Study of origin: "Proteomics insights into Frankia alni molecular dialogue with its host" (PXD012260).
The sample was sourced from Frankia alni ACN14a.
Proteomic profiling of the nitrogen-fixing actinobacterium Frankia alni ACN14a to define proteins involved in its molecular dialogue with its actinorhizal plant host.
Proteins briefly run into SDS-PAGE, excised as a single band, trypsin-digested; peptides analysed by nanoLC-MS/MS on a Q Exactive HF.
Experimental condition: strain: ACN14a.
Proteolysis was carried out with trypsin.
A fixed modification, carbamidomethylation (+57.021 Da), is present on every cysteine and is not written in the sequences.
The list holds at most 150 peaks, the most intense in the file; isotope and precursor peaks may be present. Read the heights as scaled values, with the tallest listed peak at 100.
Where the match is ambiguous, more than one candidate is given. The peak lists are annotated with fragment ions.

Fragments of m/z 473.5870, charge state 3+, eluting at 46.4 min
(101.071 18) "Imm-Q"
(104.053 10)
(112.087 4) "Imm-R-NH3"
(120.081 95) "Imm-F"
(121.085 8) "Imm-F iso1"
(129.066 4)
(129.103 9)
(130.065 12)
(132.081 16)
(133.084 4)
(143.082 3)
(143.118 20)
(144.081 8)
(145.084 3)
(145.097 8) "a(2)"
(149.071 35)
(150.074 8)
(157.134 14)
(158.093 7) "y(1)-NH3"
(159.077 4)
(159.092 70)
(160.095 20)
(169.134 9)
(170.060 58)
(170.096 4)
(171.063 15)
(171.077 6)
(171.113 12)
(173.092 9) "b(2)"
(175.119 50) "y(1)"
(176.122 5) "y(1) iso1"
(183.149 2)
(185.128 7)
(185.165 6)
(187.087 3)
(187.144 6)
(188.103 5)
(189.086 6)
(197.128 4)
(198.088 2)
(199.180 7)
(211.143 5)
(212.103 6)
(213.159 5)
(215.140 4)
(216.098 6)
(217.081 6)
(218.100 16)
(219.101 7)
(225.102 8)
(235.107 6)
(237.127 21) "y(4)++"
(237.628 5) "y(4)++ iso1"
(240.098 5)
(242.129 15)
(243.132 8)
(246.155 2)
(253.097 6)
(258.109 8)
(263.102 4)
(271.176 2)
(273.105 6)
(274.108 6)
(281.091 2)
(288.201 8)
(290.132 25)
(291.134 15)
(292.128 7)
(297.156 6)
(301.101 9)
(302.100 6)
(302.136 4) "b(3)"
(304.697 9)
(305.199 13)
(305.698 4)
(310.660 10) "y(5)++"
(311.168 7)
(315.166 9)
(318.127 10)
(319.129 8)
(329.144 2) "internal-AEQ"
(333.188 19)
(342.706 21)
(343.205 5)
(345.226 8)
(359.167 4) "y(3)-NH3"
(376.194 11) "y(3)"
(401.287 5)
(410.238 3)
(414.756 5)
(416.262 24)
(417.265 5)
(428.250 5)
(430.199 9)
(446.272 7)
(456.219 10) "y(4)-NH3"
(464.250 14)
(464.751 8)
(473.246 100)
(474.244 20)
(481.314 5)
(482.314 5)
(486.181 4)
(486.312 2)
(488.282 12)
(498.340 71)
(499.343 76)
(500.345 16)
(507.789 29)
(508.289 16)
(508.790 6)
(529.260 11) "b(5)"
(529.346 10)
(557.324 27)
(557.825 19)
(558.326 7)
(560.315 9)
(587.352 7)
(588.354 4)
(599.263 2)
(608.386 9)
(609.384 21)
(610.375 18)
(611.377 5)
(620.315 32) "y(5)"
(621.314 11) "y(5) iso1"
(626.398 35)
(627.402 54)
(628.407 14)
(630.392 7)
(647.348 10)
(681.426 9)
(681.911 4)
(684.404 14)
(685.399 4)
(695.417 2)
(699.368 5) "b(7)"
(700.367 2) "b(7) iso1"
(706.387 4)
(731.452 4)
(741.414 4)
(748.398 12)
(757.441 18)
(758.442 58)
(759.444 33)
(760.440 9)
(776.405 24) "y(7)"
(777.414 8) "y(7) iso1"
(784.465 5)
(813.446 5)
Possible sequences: {"TAEQVLGVFPNSR with an M+1 precursor": "90%"}
PTMs: none
Elemental formula: C62H100N18O20
Calculated mass: 1416.7361 Da
Share of listed intensity explained: 19%
Bond coverage: 9 of 12
Precursor neutral mass: 1417.739 Da (M+1 peak)
Likely interfering peptide: WMQPLLR (2+), giving y(2) 288.201, b(2) 318.127, y(3) 401.287, y(4) 498.340, y(5) 626.398, y(6) 757.441